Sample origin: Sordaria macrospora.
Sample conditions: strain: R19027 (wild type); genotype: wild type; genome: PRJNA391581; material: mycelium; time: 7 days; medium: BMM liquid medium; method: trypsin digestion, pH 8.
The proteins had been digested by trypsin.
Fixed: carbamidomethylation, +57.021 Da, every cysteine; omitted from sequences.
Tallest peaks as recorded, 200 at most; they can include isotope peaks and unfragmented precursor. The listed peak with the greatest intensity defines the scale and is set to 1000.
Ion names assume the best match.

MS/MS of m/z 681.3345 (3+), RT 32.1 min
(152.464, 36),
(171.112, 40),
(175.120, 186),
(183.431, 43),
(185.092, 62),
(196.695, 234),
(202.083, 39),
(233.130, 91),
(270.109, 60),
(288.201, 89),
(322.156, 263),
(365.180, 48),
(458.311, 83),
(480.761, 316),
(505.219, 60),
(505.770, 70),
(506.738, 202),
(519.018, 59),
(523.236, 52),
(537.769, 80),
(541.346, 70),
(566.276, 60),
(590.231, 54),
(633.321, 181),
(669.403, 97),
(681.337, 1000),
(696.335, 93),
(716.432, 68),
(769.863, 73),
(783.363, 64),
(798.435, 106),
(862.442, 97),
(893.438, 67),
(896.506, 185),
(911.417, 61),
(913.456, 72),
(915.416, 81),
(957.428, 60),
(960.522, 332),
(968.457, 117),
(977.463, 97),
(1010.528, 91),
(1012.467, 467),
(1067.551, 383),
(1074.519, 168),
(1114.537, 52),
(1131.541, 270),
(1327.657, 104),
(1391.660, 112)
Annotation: 175.120 = y1, 270.109 = int(GPD), 288.201 = y2, 458.311 = y4, 537.769 = y9++, 541.346 = y5-CH4SO, 566.276 = y10++, 633.321 = b5-H2O, 669.403 = y6-CH4SO, 696.335 = y12++, 769.863 = y13++, 862.442 = y7, 893.438 = b7-H2O, 957.428 = y16++, 968.457 = b8, 977.463 = y8, 1010.528 = y9-CH4SO, 1067.551 = y10-CH4SO, 1074.519 = y9, 1114.537 = y10-NH3, 1131.541 = y10, 1327.657 = y12-CH4SO, 1391.660 = y12
Sequences that fit: {"KCSKFPYGPDEQM(+15.99)GIIR": 0.99}
Calculated monoisotopic mass: 2040.9761 Da; Precursor error: +2.7 ppm; Intensity explained: 40%; Bond coverage: 10 of 16; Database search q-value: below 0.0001; Source protein: Multicopper oxidase (SMACR_03042, A0A8S8ZTW7); Location: 426-442; Organism: Sordaria macrospora; Residues the ladder does not order: C2-K4, P6-Y7, E11-M13, G14-I15